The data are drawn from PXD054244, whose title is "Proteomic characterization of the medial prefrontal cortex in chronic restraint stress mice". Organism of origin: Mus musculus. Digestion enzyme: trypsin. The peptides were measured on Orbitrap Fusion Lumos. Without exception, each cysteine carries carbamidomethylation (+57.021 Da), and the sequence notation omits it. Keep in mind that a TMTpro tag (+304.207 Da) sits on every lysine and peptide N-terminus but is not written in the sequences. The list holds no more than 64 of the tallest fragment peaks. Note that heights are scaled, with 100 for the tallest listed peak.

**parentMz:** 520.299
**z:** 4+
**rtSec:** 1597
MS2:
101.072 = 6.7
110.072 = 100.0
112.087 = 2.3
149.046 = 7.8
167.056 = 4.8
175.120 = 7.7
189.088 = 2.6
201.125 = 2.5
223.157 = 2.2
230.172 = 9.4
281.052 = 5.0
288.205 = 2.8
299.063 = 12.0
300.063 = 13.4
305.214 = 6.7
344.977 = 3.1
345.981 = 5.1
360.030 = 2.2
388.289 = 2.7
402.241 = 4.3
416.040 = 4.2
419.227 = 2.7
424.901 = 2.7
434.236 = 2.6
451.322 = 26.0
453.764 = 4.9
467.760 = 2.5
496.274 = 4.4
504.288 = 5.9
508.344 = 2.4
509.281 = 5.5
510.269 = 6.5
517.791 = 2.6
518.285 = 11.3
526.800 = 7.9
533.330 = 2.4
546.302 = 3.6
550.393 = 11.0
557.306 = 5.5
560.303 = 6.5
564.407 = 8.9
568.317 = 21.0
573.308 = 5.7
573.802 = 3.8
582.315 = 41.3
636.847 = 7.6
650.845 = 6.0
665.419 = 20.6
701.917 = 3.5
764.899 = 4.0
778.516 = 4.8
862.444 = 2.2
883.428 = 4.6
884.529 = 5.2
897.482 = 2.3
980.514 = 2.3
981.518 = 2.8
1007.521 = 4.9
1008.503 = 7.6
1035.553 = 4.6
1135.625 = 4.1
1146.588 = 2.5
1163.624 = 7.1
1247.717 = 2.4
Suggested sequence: VRENMTQHLDVK (very high, 99%)
Mods: only the fixed ones
Chemical formula: C77[13C]14H154N22[15N]4O26S
Theoretical neutral mass: 2077.1599 Da
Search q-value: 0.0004
Protein: Calcium-transporting ATPase (Atp2b4, E9Q828)
Protein positions: 1120-1131
Protein's organism: Mus musculus
Precursor neutral mass: 2077.167 Da
Peak identities: y1 = 451.322; y2 = 550.393; y3 = 665.419; b4++ = 402.241; b5++ = 467.760; b6 = 1035.553; b6++ = 518.285; b7 = 1163.624; b7++ = 582.315; b8++ = 650.845; b8+++ = 434.236; b10++ = 764.899; b10+++ = 510.269; b6-H2O++ = 509.281; b7-NH3 = 1146.588; b7-H2O++ = 573.308; b7-NH3++ = 573.802; a7 = 1135.625; imm(Q) = 101.072; imm(H) = 110.072; imm(R-NH3) = 112.087; cleaved tag = 305.214